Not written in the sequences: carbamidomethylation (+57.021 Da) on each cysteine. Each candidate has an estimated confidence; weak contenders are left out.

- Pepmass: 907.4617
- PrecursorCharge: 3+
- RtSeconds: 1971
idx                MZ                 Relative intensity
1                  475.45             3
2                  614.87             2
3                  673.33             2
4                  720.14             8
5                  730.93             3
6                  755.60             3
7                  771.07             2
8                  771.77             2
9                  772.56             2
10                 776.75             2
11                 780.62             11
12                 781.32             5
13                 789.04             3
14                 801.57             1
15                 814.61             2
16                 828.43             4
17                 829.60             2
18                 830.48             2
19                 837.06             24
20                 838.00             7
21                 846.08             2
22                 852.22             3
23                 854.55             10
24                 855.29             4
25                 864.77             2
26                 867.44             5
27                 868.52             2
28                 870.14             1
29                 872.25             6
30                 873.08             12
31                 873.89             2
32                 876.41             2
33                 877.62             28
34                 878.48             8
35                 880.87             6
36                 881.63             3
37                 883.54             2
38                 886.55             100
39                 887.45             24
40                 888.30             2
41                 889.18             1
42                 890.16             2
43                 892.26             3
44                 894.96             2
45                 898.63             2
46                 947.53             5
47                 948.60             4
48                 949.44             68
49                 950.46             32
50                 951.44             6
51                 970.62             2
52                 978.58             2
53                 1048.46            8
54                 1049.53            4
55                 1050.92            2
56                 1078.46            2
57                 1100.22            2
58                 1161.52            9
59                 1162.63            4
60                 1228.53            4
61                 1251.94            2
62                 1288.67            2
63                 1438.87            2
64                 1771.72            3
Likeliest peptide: FTIGNVHYVQEGDVLVPAGETEFAK
Match confidence: 90%
Formula: C124H186N30O39; Theoretical neutral mass: 2719.3493 Da; Share of listed intensity explained: 63%; Bond coverage: 7 of 24; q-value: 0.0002; Observed mass: 2719.363 Da
Peaks accounted for:
m/z 852.22: y8
m/z 949.44: y9
m/z 475.45: y9^2
m/z 1048.46: y10
m/z 1161.52: y11
m/z 894.96: y17^2
m/z 730.93: b13^2
m/z 780.62: b14^2
m/z 837.06: b15^2
m/z 1771.72: b16
m/z 886.55: b16^2
m/z 970.62: b18^2
m/z 877.62: b16-H2O^2
m/z 950.46: y9 M+1
m/z 1049.53: y10 M+1
m/z 1162.63: y11 M+1

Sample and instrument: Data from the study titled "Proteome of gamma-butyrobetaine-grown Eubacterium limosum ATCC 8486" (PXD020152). The material is from Eubacterium limosum. The sample: strain: ATCC 8486; genome: CP019962.1; material: cells; treatment: gamma-butyrobetaine as growth substrate; dose: 50 mM; medium: defined anaerobic low salt medium. The proteins underwent trypsin digestion. Instrument of acquisition: Orbitrap Fusion. Low-resolution MS/MS; allow 0.5 m/z on fragment masses.